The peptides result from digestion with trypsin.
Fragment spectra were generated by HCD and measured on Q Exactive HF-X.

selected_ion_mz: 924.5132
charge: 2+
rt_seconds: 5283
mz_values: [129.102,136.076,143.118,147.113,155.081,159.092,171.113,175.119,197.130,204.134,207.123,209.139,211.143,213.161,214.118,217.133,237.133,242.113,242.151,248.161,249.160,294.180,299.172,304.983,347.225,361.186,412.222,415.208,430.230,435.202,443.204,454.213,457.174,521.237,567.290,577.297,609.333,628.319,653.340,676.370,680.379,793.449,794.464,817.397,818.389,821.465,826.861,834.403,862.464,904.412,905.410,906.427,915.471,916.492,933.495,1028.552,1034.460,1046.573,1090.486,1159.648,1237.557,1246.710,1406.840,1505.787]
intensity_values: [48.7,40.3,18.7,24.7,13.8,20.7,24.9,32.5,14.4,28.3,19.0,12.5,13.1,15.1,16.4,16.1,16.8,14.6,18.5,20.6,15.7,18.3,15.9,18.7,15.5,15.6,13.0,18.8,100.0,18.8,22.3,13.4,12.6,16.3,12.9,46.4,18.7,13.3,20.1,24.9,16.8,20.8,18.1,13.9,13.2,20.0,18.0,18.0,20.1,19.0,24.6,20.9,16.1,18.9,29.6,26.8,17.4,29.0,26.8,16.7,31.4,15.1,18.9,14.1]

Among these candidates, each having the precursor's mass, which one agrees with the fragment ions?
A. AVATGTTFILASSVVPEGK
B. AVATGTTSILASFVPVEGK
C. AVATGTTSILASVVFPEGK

AVATGTTSILASVVFPEGK, option C.

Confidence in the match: 99%
Labelled peaks: 129.102 -> y1-18 | 143.118 -> a2 | 147.113 -> y1 | 171.113 -> b2 | 204.134 -> y2 | 242.151 -> b3 | 412.222 -> y4-18 | 430.230 -> y4 | 577.297 -> y5 | 676.370 -> y6 | 862.464 -> y8 | 933.495 -> y9 | 1046.573 -> y10 | 1246.710 -> y12